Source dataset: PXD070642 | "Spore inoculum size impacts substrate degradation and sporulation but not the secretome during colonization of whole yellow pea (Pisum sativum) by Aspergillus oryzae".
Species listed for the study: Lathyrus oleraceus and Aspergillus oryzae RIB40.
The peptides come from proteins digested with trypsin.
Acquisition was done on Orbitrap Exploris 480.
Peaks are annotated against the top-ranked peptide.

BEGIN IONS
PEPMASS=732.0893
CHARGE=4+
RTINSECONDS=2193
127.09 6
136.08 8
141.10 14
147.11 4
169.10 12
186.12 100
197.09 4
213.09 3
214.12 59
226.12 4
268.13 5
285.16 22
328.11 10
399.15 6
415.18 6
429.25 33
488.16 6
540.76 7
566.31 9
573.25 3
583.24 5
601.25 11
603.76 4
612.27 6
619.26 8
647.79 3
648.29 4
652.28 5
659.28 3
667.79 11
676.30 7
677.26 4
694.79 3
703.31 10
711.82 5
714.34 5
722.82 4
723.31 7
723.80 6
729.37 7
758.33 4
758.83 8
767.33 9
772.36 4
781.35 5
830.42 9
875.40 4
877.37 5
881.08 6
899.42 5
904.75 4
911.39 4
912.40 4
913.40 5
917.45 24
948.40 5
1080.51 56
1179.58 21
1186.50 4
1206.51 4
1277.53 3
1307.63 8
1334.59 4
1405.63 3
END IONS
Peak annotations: {"147.11": "y1 +K", "429.25": "y4 +PNA", "566.31": "y5 +H", "729.37": "y6 +Y", "830.42": "y7 +T", "917.45": "y8 +S", "1080.51": "y9 +Y", "540.76": "y9++", "1179.58": "y10 +V", "1307.63": "y11 +Q", "881.08": "y24+++", "904.75": "y25+++ +A", "214.12": "b2 +NV", "285.16": "b3 +A", "612.27": "b6 +PDD", "197.09": "b2-NH3", "268.13": "b3-NH3", "186.12": "a2", "141.10": "internal AP-CO", "169.10": "internal AP", "213.09": "internal PD", "328.11": "internal PDD", "399.15": "internal APDD", "136.08": "immonium Y"}
Best match: NVAPDDPDHSITGGNQQVYSTYHPNAK - 90%
PTMs: none | Error: -1.5 ppm | Backbone bonds with an ion: 12 of 26 | Protein: DNA, SC103 (AO090103000073, Q2TYX2) | Species: Aspergillus oryzae | Neutral mass: 2924.328 Da